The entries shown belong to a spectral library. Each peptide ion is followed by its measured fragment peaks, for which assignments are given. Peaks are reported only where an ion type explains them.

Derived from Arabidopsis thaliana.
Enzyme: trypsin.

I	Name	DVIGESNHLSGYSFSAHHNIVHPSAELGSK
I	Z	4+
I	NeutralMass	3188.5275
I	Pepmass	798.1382
m/z	intensité	attribution
187.107	61	a2
215.102	29	b2
367.197	7	b4-H2O
394.709	21	y8++
404.247	9	y4
604.323	7	y6
691.359	9	y7
694.866	16	y13++
763.390	9	y14++
788.411	64	y8
842.425	9	y16++
892.760	7	y25+++
925.466	18	y9
954.784	100	y27+++
959.468	7	y18++
969.941	7	b18++
992.478	86	y28+++
1069.506	15	y20++
1083.493	12	b20++
1133.029	24	b21++
1169.575	17	y22++
1201.546	9	b22++
1251.650	8	y12
1388.699	5	y13
Confidence in the match: high, 99%

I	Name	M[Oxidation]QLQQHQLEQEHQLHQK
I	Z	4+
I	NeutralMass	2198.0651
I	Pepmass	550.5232
m/z	intensité	attribution
147.112	47	y1
257.158	61	y2-H2O
258.141	84	y2-NH3
259.073	29	b2-NH3
275.170	39	y2
276.100	51	b2
379.207	29	int. HQL
412.229	45	y3
525.313	30	y4
534.521	100	precursor-CH4SO++++
636.327	56	y10-H2O++
641.995	71	y15+++
645.324	72	y10++
653.371	45	y5
777.888	54	y12++
790.424	42	y6
833.406	28	y13-NH3++
Confidence in the match: high, 99%

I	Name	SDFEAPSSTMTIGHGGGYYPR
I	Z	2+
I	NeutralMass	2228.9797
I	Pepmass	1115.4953
m/z	intensité	attribution
175.118	2	y1
203.066	1	b2
249.123	1	int. FE-CO
272.171	7	y2
277.117	9	int. FE
348.155	7	int. FEA
350.133	8	b3
392.144	1	int. DFE
435.236	2	y3
451.180	2	a4
479.174	10	b4
522.217	2	a5
532.198	2	b5-H2O
550.213	8	b5
712.337	5	y6
769.360	20	y7
831.886	4	y16-H2O++
840.892	40	y16++
876.412	15	y17++
906.420	12	y8
963.440	40	y9
1076.524	14	y10
1106.488	6	precursor-H2O++
1177.576	20	y11
1308.617	12	y12
1496.691	8	y14
1583.717	8	y15
1680.776	100	y16
1751.811	10	y17
Confidence in the match: high, 99%